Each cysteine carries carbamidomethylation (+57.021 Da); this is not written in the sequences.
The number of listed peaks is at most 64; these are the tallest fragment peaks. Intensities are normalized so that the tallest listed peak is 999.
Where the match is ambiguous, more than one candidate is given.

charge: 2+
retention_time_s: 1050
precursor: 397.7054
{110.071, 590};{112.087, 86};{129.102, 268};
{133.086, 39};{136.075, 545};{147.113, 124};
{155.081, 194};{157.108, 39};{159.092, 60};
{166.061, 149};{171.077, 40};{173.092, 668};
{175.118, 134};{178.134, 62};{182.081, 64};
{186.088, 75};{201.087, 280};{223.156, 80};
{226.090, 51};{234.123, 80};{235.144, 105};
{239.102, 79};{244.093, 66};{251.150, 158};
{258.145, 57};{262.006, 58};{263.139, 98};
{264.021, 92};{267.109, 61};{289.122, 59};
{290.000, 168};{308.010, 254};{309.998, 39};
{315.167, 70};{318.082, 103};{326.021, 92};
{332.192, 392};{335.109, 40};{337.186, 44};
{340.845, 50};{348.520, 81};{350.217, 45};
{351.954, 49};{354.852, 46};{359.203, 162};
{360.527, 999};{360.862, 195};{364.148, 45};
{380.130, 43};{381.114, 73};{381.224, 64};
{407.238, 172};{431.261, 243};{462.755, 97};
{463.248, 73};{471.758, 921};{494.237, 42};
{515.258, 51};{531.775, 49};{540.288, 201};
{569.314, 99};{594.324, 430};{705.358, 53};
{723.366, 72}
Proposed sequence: AEYVGQK (near certain, 98%)
Mods: none
Chemical formula: C35H55N9O12
Theoretical neutral mass: 793.3970 Da
Mass error: -1.0 ppm
Matched intensity: 32%
Observed mass: 793.396 Da
Termini: one end was not made by the enzyme
Order not fixed by the main ion series: G5-Q6
Assignments: a2 = 173.092 | immonium Y = 136.075 | y5 = 594.324 | y3 = 332.192 | b2 = 201.087 | y1-H2O = 129.102 | y4 = 431.261 | y1 = 147.113 | y6 = 723.366 | y3-NH3 = 315.167 | y2-NH3 = 258.145 | y6-H2O = 705.358 | b3 = 364.148

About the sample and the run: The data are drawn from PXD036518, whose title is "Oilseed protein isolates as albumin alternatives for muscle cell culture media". Digestion protease: trypsin. Precursors were fragmented using HCD; instrument: Orbitrap Exploris 480.